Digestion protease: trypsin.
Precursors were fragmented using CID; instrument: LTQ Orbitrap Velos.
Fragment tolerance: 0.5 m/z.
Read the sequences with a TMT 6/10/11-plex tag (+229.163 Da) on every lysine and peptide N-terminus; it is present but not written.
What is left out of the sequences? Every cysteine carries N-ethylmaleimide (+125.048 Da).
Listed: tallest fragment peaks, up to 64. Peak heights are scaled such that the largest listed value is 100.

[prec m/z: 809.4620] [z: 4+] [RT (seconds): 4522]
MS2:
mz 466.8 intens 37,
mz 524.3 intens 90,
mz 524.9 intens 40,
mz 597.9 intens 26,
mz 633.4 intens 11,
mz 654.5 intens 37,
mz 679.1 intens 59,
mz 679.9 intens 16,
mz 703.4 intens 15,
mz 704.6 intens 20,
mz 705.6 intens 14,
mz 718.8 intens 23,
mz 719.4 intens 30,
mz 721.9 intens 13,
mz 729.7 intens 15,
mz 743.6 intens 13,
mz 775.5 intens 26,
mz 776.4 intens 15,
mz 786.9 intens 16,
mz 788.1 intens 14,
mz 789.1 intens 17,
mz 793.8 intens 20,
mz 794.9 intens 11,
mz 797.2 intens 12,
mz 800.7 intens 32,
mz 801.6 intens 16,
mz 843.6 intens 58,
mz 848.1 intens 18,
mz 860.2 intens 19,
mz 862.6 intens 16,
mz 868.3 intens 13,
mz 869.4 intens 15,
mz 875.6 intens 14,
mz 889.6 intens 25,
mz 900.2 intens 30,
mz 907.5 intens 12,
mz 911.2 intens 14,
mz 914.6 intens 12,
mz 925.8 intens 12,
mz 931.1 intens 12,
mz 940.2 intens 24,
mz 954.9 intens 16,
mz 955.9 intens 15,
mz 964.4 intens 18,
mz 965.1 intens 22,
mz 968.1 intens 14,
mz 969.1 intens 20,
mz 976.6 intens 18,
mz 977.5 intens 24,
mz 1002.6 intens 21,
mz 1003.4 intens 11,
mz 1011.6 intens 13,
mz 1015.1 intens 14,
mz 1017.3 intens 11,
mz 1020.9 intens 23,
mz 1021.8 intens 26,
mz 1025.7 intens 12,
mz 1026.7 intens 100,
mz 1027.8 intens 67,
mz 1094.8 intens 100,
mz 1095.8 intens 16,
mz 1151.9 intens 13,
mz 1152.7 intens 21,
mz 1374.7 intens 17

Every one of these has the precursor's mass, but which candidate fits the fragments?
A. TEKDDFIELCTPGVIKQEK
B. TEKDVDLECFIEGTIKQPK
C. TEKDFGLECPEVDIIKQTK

A, namely TEKDDFIELCTPGVIKQEK. The matched b and y ions number 22 for A, 6 for B and 5 for C.

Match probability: 0.99
Annotated peaks: 1094.8: y14^2+ | 524.3: b5^2+ | 679.1: y8^2+ | 843.6: y10^2+ | 466.8: b4^2+ | 654.5: b7^2+ | 900.2: y11^2+ | 597.9: b6^2+ | 775.5: b9^2+ | 889.6: b10^2+ | 940.2: b11^2+ | 969.1: y18^3+ | 964.4: y12^2+ | 729.7: y9^2+ | 931.1: b11-H2O^2+ | 914.6: b4-H2O | 633.4: y3 | 1017.3: b13^2+